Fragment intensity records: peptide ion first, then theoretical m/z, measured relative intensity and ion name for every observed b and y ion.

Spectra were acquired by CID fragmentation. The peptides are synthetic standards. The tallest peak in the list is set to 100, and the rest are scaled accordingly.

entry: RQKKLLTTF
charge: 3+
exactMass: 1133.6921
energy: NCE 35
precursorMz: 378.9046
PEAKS
mz=166.086 int=29 <y1>
mz=207.135 int=1 <b3++>
mz=267.134 int=5 <y2>
mz=271.182 int=1 <b4++>
mz=285.167 int=1 <b2>
mz=327.724 int=2 <b5++>
mz=368.182 int=1 <y3>
mz=384.266 int=3 <b6++>
mz=413.262 int=2 <b3>
mz=425.773 int=3 <y7++>
mz=434.790 int=19 <b7++>
mz=481.266 int=1 <y4>
mz=485.314 int=100 <b8++>
mz=541.357 int=1 <b4>
mz=594.350 int=1 <y5>
mz=654.441 int=1 <b5>
mz=722.445 int=1 <y6>
mz=767.525 int=1 <b6>
mz=850.540 int=1 <y7>
mz=868.573 int=1 <b7>

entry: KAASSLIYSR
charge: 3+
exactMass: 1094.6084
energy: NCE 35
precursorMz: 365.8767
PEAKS
mz=136.092 int=2 <b3++>
mz=175.119 int=2 <y1>
mz=200.139 int=1 <b2>
mz=213.111 int=20 <y3++>
mz=223.124 int=1 <b5++>
mz=262.151 int=9 <y2>
mz=269.653 int=37 <y4++>
mz=279.666 int=10 <b6++>
mz=326.195 int=2 <y5++>
mz=336.208 int=78 <b7++>
mz=358.208 int=1 <b4>
mz=413.227 int=1 <y7++>
mz=417.740 int=7 <b8++>
mz=425.214 int=100 <y3>
mz=445.241 int=9 <b5>
mz=461.256 int=6 <b9++>
mz=484.264 int=5 <y9++>
mz=538.298 int=23 <y4>
mz=558.325 int=62 <b6>
mz=651.382 int=1 <y5>
mz=671.409 int=11 <b7>
mz=738.414 int=1 <y6>

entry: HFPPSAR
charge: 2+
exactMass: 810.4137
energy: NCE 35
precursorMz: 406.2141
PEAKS
mz=175.119 int=1 <y1>
mz=215.624 int=1 <y4++>
mz=240.124 int=1 <b4++>
mz=246.156 int=1 <y2>
mz=264.150 int=1 <y5++>
mz=283.640 int=1 <b5++>
mz=285.135 int=73 <b2>
mz=319.158 int=1 <b6++>
mz=337.685 int=4 <y6++>
mz=382.187 int=1 <b3>
mz=430.241 int=3 <y4>
mz=527.294 int=100 <y5>
mz=566.272 int=1 <b5>
mz=637.309 int=1 <b6>
mz=674.362 int=8 <y6>

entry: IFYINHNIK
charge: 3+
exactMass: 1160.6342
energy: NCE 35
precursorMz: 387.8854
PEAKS
mz=147.113 int=1 <y1>
mz=256.153 int=1 <y4++>
mz=260.197 int=1 <y2>
mz=261.160 int=10 <b2>
mz=313.174 int=1 <y5++>
mz=369.716 int=3 <y6++>
mz=374.240 int=1 <y3>
mz=394.708 int=1 <b6++>
mz=424.223 int=1 <b3>
mz=451.248 int=100 <y7++>
mz=451.730 int=100 <b7++>
mz=508.272 int=1 <b8++>
mz=511.299 int=1 <y4>
mz=524.782 int=37 <y8++>
mz=537.307 int=1 <b4>
mz=625.342 int=3 <y5>
mz=651.350 int=1 <b5>
mz=738.426 int=1 <y6>
mz=788.409 int=1 <b6>
mz=901.489 int=1 <y7>
mz=902.452 int=1 <b7>

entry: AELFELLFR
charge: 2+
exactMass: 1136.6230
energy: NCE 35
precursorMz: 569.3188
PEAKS
mz=175.119 int=5 <y1>
mz=201.087 int=29 <b2>
mz=314.171 int=26 <b3>
mz=322.187 int=100 <y2>
mz=339.203 int=1 <y5++>
mz=435.271 int=39 <y3>
mz=461.239 int=22 <b4>
mz=469.279 int=37 <y7++>
mz=533.800 int=3 <y8++>
mz=548.355 int=39 <y4>
mz=590.282 int=16 <b5>
mz=677.398 int=57 <y5>
mz=703.366 int=33 <b6>
mz=816.450 int=90 <b7>
mz=824.466 int=83 <y6>
mz=937.551 int=76 <y7>
mz=963.519 int=16 <b8>
mz=1066.593 int=1 <y8>

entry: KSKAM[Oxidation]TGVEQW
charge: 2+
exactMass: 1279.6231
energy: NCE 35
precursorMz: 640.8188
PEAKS
mz=205.097 int=13 <y1>
mz=216.134 int=3 <b2>
mz=281.655 int=1 <b5++>
mz=332.178 int=1 <b6++>
mz=333.156 int=19 <y2>
mz=344.229 int=7 <b3>
mz=360.689 int=1 <b7++>
mz=410.223 int=3 <b8++>
mz=415.266 int=5 <b4>
mz=462.198 int=10 <y3>
mz=474.745 int=7 <b9++>
mz=533.255 int=1 <y9++>
mz=538.774 int=100 <b10++>
mz=561.267 int=2 <y4>
mz=562.302 int=19 <b5>
mz=576.771 int=2 <y10++>
mz=618.288 int=35 <y5>
mz=663.349 int=10 <b6>
mz=719.336 int=12 <y6>
mz=720.371 int=9 <b7>
mz=819.439 int=49 <b8>
mz=866.371 int=7 <y7>
mz=937.408 int=9 <y8>
mz=948.482 int=65 <b9>
mz=1065.503 int=5 <y9>
mz=1076.541 int=18 <b10>
mz=1152.535 int=20 <y10>

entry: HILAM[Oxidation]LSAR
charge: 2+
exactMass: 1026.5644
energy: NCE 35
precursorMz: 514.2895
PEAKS
mz=175.119 int=2 <y1>
mz=218.139 int=1 <b4++>
mz=246.156 int=1 <y2>
mz=251.150 int=36 <b2>
mz=297.157 int=1 <y5++>
mz=332.676 int=1 <y6++>
mz=333.188 int=2 <y3>
mz=348.199 int=1 <b6++>
mz=364.234 int=5 <b3>
mz=389.218 int=1 <y7++>
mz=391.715 int=1 <b7++>
mz=427.234 int=1 <b8++>
mz=435.271 int=3 <b4>
mz=445.760 int=5 <y8++>
mz=446.272 int=5 <y4>
mz=582.307 int=1 <b5>
mz=593.308 int=4 <y5>
mz=664.345 int=18 <y6>
mz=695.391 int=2 <b6>
mz=777.429 int=100 <y7>
mz=782.423 int=1 <b7>
mz=853.460 int=2 <b8>
mz=890.513 int=12 <y8>

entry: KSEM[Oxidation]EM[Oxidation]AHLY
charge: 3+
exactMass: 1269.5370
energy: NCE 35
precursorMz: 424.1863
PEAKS
mz=173.092 int=8 <b3++>
mz=182.081 int=63 <y1>
mz=216.134 int=4 <b2>
mz=216.616 int=4 <y3++>
mz=246.610 int=5 <b4++>
mz=252.134 int=2 <y4++>
mz=295.165 int=19 <y2>
mz=311.131 int=17 <b5++>
mz=325.652 int=10 <y5++>
mz=345.177 int=12 <b3>
mz=384.649 int=31 <b6++>
mz=390.173 int=11 <y6++>
mz=432.224 int=7 <y3>
mz=463.691 int=9 <y7++>
mz=488.697 int=19 <b8++>
mz=492.212 int=8 <b4>
mz=503.261 int=44 <y4>
mz=528.212 int=4 <y8++>
mz=545.239 int=100 <b9++>
mz=571.728 int=12 <y9++>
mz=621.255 int=12 <b5>
mz=650.297 int=21 <y5>
mz=768.290 int=2 <b6>
mz=779.339 int=3 <y6>
mz=926.375 int=1 <y7>
mz=976.386 int=1 <b8>

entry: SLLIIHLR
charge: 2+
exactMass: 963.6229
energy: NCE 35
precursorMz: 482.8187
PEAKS
mz=175.119 int=9 <y1>
mz=201.123 int=35 <b2>
mz=269.677 int=15 <y4++>
mz=288.203 int=14 <y2>
mz=314.207 int=71 <b3>
mz=326.219 int=10 <y5++>
mz=339.221 int=2 <b6++>
mz=382.761 int=100 <y6++>
mz=395.763 int=1 <b7++>
mz=425.262 int=53 <y3>
mz=427.292 int=42 <b4>
mz=439.303 int=13 <y7++>
mz=538.346 int=98 <y4>
mz=540.376 int=8 <b5>
mz=651.430 int=79 <y5>
mz=677.434 int=11 <b6>
mz=764.514 int=55 <y6>
mz=790.519 int=8 <b7>
mz=877.598 int=1 <y7>